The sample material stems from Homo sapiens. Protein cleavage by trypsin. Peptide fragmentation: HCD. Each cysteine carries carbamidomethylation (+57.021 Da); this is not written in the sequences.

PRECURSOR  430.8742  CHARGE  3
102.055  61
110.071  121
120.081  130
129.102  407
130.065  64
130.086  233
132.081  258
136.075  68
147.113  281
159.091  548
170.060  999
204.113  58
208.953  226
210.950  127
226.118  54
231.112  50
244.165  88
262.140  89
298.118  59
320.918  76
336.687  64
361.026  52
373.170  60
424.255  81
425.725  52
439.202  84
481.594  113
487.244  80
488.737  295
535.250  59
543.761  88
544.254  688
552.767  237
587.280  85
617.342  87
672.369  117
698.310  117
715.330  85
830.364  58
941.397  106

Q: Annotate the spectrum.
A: 147.113 = y1 +K, 262.140 = y2 +D, 439.202 = y7++, 488.737 = y8++ +V, 552.767 = y9++ +Q, 129.102 = y1-H2O, 130.086 = y1-NH3, 373.170 = y3-NH3, 543.761 = y9-H2O++, 544.254 = y9-NH3++, 298.118 = b2-NH3, 102.055 = imm. E, 159.091 = imm. W

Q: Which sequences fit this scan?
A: WQVSREDQDK (almost certain)

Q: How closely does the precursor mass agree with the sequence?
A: The calculated value is m/z 430.8740, and the resulting error is +0.6 ppm.

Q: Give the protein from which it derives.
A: Acetyl-CoA acetyltransferase, cytosolic (ACAT2, Q9BWD1), residues 171 to 180.

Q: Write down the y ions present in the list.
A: y1, y2, y7, y8 and y9.